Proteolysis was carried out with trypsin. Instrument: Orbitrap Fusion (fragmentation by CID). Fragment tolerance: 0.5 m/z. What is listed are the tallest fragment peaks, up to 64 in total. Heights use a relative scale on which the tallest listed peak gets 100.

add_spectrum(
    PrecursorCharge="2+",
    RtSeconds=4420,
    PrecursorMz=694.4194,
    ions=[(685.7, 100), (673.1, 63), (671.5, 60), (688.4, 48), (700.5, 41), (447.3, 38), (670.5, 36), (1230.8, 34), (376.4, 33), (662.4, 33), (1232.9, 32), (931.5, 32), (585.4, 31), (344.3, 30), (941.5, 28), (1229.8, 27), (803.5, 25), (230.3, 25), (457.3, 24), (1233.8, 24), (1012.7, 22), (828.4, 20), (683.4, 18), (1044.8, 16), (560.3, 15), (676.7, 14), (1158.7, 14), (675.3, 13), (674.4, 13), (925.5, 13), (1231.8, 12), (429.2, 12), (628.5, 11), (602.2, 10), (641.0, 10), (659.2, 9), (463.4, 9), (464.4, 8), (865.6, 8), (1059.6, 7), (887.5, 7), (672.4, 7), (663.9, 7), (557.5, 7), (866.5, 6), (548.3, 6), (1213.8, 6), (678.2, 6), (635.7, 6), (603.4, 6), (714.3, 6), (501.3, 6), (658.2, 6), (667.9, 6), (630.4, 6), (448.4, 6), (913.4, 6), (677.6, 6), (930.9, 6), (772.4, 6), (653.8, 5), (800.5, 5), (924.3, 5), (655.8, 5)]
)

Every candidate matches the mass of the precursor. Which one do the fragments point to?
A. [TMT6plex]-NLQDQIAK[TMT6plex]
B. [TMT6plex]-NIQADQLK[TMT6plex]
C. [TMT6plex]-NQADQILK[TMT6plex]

A: [TMT6plex]-NLQDQIAK[TMT6plex].

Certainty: 0.99
Annotation:
| m/z | ion |
|---|---|
| 376.4 | y1 |
| 447.3 | y2 |
| 560.3 | y3 |
| 688.4 | y4 |
| 803.5 | y5 |
| 931.5 | y6 |
| 1044.8 | y7 |
| 344.3 | b1 |
| 457.3 | b2 |
| 585.4 | b3 |
| 700.5 | b4 |
| 828.4 | b5 |
| 941.5 | b6 |
| 1012.7 | b7 |
| 671.5 | y4-NH3 |
| 683.4 | b4-NH3 |
| 800.5 | a5 |
| 429.2 | a2 or y2-H2O |
| 685.7 | p-H2O^2+ |
| 448.4 | y2 isotope |